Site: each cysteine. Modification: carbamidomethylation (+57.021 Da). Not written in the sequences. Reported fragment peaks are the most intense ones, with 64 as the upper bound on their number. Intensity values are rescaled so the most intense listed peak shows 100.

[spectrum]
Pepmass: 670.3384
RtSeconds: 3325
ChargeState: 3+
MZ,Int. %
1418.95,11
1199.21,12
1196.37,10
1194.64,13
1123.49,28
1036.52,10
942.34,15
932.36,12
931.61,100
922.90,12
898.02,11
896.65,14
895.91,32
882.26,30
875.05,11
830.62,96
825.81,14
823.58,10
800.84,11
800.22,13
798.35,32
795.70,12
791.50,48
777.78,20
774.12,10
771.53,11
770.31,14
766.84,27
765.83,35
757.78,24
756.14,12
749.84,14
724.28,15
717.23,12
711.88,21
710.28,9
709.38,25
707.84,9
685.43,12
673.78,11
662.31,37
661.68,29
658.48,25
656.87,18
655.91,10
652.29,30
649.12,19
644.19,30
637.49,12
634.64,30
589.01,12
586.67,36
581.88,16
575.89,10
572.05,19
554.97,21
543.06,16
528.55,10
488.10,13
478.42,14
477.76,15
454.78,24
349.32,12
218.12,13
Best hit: VNQIGSLTET[+27.9949]FEAIEMAK
Confidence in the match: 65%
Competing matches: VNQIGSLT[+27.9949]ETFEAIEMAK, probability 15%; VNQIGS[+27.9949]LTETFEAIEMAK, probability 5%; something else, probability 15%
Same sequence; the site is what is uncertain.
Protein: Enolase (eno, A0A2T5IN80)
Precursor neutral mass: 2007.993 Da
Matched peaks, taking the likeliest candidate: 218.12 is y2, 349.32 is y3, 478.42 is y4, 662.31 is y6, 791.50 is y7, 1196.37 is y10, 649.12 is y11++, 749.84 is y13++, 777.78 is y14++, 942.34 is b9, 830.62 is b15++, 896.65 is b16++, 931.61 is b17++, 922.90 is b17-H2O++

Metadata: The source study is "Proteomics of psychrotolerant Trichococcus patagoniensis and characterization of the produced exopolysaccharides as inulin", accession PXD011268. Sample source (organism): Trichococcus patagoniensis. Sample conditions: strain: DSM 18806T; material: cells; treatment: growth at 0 °C; extract: French press lysate, in-gel tryptic digest; fraction: gel slice c. Proteins were cut into peptides with trypsin. Instrument and fragmentation method: LTQ Orbitrap, CID. Expect fragment mass errors of up to 0.5 m/z.